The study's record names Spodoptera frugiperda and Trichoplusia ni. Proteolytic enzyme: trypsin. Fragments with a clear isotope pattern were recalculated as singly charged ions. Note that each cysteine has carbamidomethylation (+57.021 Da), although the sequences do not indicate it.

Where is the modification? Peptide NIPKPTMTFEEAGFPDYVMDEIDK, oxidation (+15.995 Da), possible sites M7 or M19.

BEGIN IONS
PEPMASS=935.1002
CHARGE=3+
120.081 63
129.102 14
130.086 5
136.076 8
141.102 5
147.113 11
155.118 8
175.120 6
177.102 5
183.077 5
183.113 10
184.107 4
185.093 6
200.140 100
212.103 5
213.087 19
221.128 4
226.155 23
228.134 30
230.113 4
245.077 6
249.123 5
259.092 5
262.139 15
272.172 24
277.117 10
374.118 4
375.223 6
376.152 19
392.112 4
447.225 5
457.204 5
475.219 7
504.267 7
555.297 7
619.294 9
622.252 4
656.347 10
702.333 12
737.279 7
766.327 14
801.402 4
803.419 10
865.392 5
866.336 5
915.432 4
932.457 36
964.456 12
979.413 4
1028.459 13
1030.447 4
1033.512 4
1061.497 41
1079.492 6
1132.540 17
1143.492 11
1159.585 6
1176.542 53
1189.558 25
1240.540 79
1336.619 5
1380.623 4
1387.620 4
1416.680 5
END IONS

M19 is the site: NIPKPTMTFEEAGFPDYVM(ox)DEIDK. Placement on M19 fits y(6) at 766.327, y(8) at 1028.459 and y(10) at 1240.540; placement on M7 does not.

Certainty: 99%
What each peak is: 120.08 is immonium F, 129.10 is y(1)-H2O, 130.09 is y(1)-NH3, 136.08 is immonium Y, 147.11 is y(1), 185.09 is int. PD-CO, 200.14 is a(2), 213.09 is int. PD, 221.13 is int. TF-CO, 226.16 is int. PK, 228.13 is b(2), 245.08 is int. DE, 249.12 is int. TF, 259.09 is int. EE, 262.14 is y(2), 277.12 is int. FE, 375.22 is y(3), 376.15 is int. PDY, 392.11 is int. M(ox)DE, 475.22 is int. PDYV, 504.27 is y(4), 555.30 is int. PKPTM, 619.29 is y(5), 622.25 is int. PDYVM(ox), 656.35 is int. PKPTMT, 702.33 is y(6)-CH4SO, 737.28 is int. PDYVM(ox)D, 766.33 is y(6), 801.40 is y(7)-CH4SO, 865.39 is y(7), 1028.46 is y(8), 1079.49 is y(9)-CH4SO, 1143.49 is y(9), 1159.59 is b(10), 1176.54 is y(10)-CH4SO, 1240.54 is y(10), 1336.62 is y(23)-NH3++, 1387.62 is y(11), 1416.68 is b(13)